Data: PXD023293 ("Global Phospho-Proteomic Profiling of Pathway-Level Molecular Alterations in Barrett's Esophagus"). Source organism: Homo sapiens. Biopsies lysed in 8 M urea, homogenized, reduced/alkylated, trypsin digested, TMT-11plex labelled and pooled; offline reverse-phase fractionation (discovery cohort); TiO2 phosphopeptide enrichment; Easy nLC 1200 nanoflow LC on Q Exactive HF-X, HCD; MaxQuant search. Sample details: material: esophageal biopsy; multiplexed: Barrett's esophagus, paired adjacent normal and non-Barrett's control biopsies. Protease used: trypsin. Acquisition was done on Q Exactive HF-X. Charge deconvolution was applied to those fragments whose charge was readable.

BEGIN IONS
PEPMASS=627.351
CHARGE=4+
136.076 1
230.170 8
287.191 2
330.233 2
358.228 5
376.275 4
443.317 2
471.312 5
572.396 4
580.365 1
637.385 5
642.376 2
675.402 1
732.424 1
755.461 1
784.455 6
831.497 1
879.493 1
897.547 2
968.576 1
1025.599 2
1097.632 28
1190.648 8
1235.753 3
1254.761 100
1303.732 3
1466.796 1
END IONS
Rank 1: [+229.1629]-EK[+229.1629]DIMDLYNQPEPVK[+229.1629], 90%
Molecular formula: C104[13C]12H187N22[15N]3O33S
Matched intensity: 15%
Bonds covered: 6 of 14
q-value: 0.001
Protein: Interleukin-36 alpha (IL36A, Q9UHA7)
Protein's organism: Homo sapiens
Precursor neutral mass: 2505.375 Da
Order not fixed by the main ion series: E1-D3, I4-D6, N9-E12, P13-V14
Interpreted peaks:
Imm-Y 136.076
whole tag 230.170
y1 376.275
y3 572.396
b3 831.497
b6 1190.648
b7 1303.732
b8 1466.796